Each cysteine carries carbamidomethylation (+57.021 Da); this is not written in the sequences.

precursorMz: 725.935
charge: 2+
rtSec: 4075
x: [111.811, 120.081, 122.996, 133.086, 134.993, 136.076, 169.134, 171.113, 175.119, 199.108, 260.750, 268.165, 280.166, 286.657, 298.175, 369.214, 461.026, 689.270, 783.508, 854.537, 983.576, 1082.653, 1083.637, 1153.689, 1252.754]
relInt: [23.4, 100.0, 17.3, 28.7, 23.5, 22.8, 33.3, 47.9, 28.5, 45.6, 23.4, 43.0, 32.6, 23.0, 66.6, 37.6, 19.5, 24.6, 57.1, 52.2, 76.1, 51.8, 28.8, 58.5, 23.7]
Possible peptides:
1. TPVAVEAPTLIALR 99%
Mods: none; Chemical formula: C66H115N17O19; Monoisotopic mass: 1449.8555 Da; Intensity explained: 63%; Bonds covered: 7 of 13; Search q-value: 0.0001
Ions assigned: 171.113 [a2], 175.119 [y1], 199.108 [b2], 268.165 [internal-PVA], 280.166 [b3-18], 298.175 [b3], 369.214 [b4], 783.508 [y7], 854.537 [y8], 983.576 [y9], 1082.653 [y10], 1153.689 [y11], 1252.754 [y12]

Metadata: For digestion, trypsin was used. Instrument: Q Exactive (fragmentation by HCD).